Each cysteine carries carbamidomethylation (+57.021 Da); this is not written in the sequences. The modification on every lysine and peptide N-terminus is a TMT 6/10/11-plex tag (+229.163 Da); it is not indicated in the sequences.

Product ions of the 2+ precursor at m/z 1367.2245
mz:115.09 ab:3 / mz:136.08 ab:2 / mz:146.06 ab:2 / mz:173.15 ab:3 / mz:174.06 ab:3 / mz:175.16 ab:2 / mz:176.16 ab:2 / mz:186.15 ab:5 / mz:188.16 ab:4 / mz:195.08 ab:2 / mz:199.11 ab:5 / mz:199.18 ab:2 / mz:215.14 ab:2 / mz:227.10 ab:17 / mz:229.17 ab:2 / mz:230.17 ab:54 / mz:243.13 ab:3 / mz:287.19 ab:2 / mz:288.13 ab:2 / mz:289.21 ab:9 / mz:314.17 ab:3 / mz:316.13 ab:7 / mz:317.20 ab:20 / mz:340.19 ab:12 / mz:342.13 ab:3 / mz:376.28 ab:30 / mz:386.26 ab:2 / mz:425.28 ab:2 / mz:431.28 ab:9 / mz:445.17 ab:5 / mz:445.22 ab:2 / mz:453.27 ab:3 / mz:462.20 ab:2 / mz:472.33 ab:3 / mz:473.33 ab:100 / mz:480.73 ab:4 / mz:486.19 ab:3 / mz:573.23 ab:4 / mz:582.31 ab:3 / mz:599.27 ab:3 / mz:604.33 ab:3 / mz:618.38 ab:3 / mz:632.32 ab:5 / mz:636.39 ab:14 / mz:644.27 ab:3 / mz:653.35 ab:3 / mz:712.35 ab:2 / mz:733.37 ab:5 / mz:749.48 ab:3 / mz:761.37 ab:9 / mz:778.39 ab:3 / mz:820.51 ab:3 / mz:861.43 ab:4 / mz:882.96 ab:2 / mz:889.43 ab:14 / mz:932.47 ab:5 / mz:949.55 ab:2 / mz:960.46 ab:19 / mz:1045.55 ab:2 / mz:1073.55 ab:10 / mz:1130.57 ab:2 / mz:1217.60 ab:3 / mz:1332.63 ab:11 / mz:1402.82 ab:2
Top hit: SPW(+31.99)EQAIGSDPELLEALYPK
Reliability: fairly confident, 90%
From protein: Myozenin-2 (Myoz2, Q9JJW5); Protein positions: 150-169; Organism: Mus musculus; Observed mass: 2732.434 Da
Explained peaks: 136.08 Y immonium; 199.11 internal PE-CO; 215.14 internal EL-CO; 227.10 internal PE; 230.17 tag ion; 243.13 internal EL; 288.13 internal PW(+31.99)-CO; 289.21 a1; 314.17 internal LEA; 316.13 internal PW(+31.99); 317.20 b1; 340.19 internal PEL; 342.13 internal DPE; 376.28 y1; 386.26 a2; 445.17 internal PW(+31.99)E; 453.27 internal PELL; 473.33 y2; 573.23 internal PW(+31.99)EQ; 582.31 internal PELLE; 604.33 a3; 618.38 y3-H2O; 632.32 b3; 636.39 y3; 644.27 internal PW(+31.99)EQA; 653.35 internal PELLEA; 733.37 a4; 749.48 y4; 761.37 b4; 820.51 y5; 861.43 a5; 889.43 b5; 932.47 a6; 949.55 y6; 960.46 b6; 1045.55 a7; 1073.55 b7; 1130.57 b8; 1217.60 b9; 1332.63 b10

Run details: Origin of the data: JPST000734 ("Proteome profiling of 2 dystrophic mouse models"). Sample species: Mus musculus. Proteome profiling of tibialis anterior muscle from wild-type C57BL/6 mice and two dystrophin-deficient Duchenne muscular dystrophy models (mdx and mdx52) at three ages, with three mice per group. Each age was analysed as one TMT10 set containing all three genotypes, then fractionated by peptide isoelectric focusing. The sample: strain: C57BL/6 background; material: tibialis anterior muscle; health: mixed: healthy and Duchenne muscular dystrophy models; multiplexed genotypes: wild type, mdx, mdx52 (3 mice each); fraction: IEF fraction 17. Protease: trypsin. Mass spectrometer: Q Exactive. Fragmentation method: HCD.